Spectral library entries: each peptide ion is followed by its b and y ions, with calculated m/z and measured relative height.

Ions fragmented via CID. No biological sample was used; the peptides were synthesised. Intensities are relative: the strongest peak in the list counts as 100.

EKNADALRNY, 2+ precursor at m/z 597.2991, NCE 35
182.081 [2] (y1)
258.145 [8] (b2)
296.124 [9] (y2)
372.188 [12] (b3)
443.225 [6] (b4)
449.741 [2] (b8^2)
452.225 [42] (y3)
468.730 [2] (y8^2)
506.762 [26] (b9^2)
532.778 [34] (y9^2)
558.252 [35] (b5)
565.309 [53] (y4)
629.289 [1] (b6)
636.346 [100] (y5)
742.373 [5] (b7)
751.373 [65] (y6)
822.410 [47] (y7)
898.474 [10] (b8)
936.453 [96] (y8)
1012.517 [2] (b9)

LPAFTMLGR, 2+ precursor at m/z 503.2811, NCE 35
211.144 [7] (b2)
232.140 [3] (y2)
282.181 [5] (b3)
345.224 [4] (y3)
429.250 [8] (b4)
446.739 [100] (y8^2)
476.265 [9] (y4)
530.297 [2] (b5)
577.313 [23] (y5)
661.338 [3] (b6)
724.381 [17] (y6)
795.418 [33] (y7)
892.471 [8] (y8)

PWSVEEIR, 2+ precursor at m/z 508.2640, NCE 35
175.119 [2] (y1)
284.139 [36] (b2)
288.203 [23] (y2)
371.171 [7] (b3)
417.246 [5] (y3)
459.738 [4] (y7^2)
470.240 [4] (b4)
546.288 [13] (y4)
599.282 [5] (b5)
645.357 [17] (y5)
728.325 [8] (b6)
732.389 [100] (y6)
918.468 [13] (y7)

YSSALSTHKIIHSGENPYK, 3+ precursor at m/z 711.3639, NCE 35
251.103 [7] (b2)
310.176 [2] (y2)
354.172 [1] (y6^2)
397.688 [2] (y7^2)
407.229 [12] (y3)
409.172 [4] (b4)
424.201 [2] (b8^2)
466.217 [20] (y8^2)
488.248 [5] (b9^2)
521.272 [14] (y4)
522.256 [18] (b5)
522.759 [7] (y9^2)
544.790 [20] (b10^2)
579.301 [11] (y10^2)
601.332 [20] (b11^2)
609.288 [10] (b6)
643.349 [52] (y11^2)
650.314 [8] (y5)
669.862 [60] (b12^2)
707.336 [1] (y6)
741.889 [5] (b14^2)
762.402 [29] (y13^2)
794.368 [45] (y7)
805.918 [61] (y14^2)
806.410 [82] (b15^2)
847.394 [5] (b8)
862.460 [65] (y15^2)
863.431 [57] (b16^2)
897.979 [31] (y16^2)
911.958 [7] (b17^2)
931.427 [39] (y8)
941.495 [100] (y17^2)
975.489 [12] (b9)
985.010 [47] (y18^2)
993.489 [46] (b18^2)
1044.511 [16] (y9)
1088.573 [8] (b10)
1157.595 [7] (y10)
1201.658 [10] (b11)
1285.690 [2] (y11)

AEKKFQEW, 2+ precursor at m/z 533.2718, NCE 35
201.087 [9] (b2)
205.097 [13] (y1)
329.182 [2] (b3)
334.140 [4] (y2)
366.706 [2] (b6^2)
369.184 [1] (y5^2)
431.227 [16] (b7^2)
433.232 [100] (y6^2)
457.277 [6] (b4)
462.198 [3] (y3)
497.753 [7] (y7^2)
604.345 [9] (b5)
609.267 [5] (y4)
732.404 [13] (b6)
737.362 [23] (y5)
861.446 [22] (b7)
865.457 [25] (y6)

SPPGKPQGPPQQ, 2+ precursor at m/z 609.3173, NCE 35
185.092 [5] (b2)
282.145 [2] (b3)
339.166 [3] (b4)
372.188 [4] (y3)
467.261 [15] (b5)
468.749 [4] (y9^2)
469.241 [13] (y4)
517.275 [100] (y10^2)
526.262 [14] (y5)
536.283 [16] (b11^2)
565.801 [41] (y11^2)
692.373 [11] (b7)
749.394 [9] (b8)
751.373 [29] (y7)
846.447 [3] (b9)
879.468 [3] (y8)
936.490 [11] (y9)
943.500 [2] (b10)
1033.542 [60] (y10)
1071.558 [5] (b11)

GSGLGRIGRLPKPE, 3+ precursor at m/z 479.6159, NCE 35
245.113 [33] (y2)
398.737 [1] (y7^2)
427.751 [14] (b9^2)
455.279 [5] (y8^2)
470.261 [4] (y4)
484.293 [1] (b10^2)
533.330 [3] (y9^2)
561.841 [8] (y10^2)
583.345 [4] (y5)
596.867 [100] (b12^2)
618.383 [5] (y11^2)
646.893 [27] (y12^2)
690.410 [2] (y13^2)

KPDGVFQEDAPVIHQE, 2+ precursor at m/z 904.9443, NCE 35
276.119 [4] (y2)
341.182 [16] (b3)
398.203 [1] (b4)
413.178 [43] (y3)
497.272 [10] (b5)
519.249 [2] (y9^2)
526.262 [15] (y4)
592.783 [2] (b11^2)
625.330 [4] (y5)
642.317 [1] (b12^2)
644.340 [12] (b6)
698.859 [4] (b13^2)
706.346 [1] (y12^2)
722.383 [39] (y6)
767.388 [70] (b14^2)
772.399 [8] (b7)
792.370 [2] (y14^2)
793.420 [79] (y7)
831.418 [100] (b15^2)
840.897 [28] (y15^2)
908.447 [1] (y8)
1016.468 [87] (b9)
1037.490 [11] (y9)
1087.505 [41] (b10)
1165.548 [7] (y10)
1184.558 [2] (b11)
1283.627 [40] (b12)
1312.617 [19] (y11)
1396.711 [88] (b13)
1411.685 [2] (y12)
1468.707 [38] (y13)
1533.770 [13] (b14)
1583.734 [19] (y14)
1680.786 [2] (y15)

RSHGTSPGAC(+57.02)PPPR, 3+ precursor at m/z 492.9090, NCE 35
233.642 [14] (y4^2)
244.140 [1] (b2)
270.138 [2] (b5^2)
272.172 [2] (y2)
313.654 [16] (b6^2)
369.224 [9] (y3)
381.199 [5] (b3)
390.691 [14] (b8^2)
426.213 [100] (y8^2)
438.221 [1] (b4)
466.277 [91] (y4)
469.729 [13] (y9^2)
506.225 [47] (b10^2)
539.268 [7] (b5)
554.751 [2] (b11^2)
617.293 [2] (y12^2)
626.300 [47] (b6)
697.345 [3] (y6)
754.366 [4] (y7)
780.375 [3] (b8)
851.412 [19] (b9)
1011.443 [4] (b10)

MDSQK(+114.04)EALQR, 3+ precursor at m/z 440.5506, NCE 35
175.119 [5] (y1)
208.634 [3] (y3^2)
244.153 [2] (y4^2)
247.075 [12] (b2)
303.178 [22] (y2)
308.674 [1] (y5^2)
334.107 [2] (b3)
352.655 [9] (b5^2)
416.262 [54] (y3)
417.177 [30] (b6^2)
429.743 [17] (y6^2)
452.695 [13] (b7^2)
462.165 [7] (b4)
487.299 [44] (y4)
493.773 [3] (y7^2)
509.237 [10] (b8^2)
537.289 [51] (y8^2)
573.266 [5] (b9^2)
594.802 [100] (y9^2)
616.341 [14] (y5)
704.303 [4] (b5)
833.346 [3] (b6)
904.383 [2] (b7)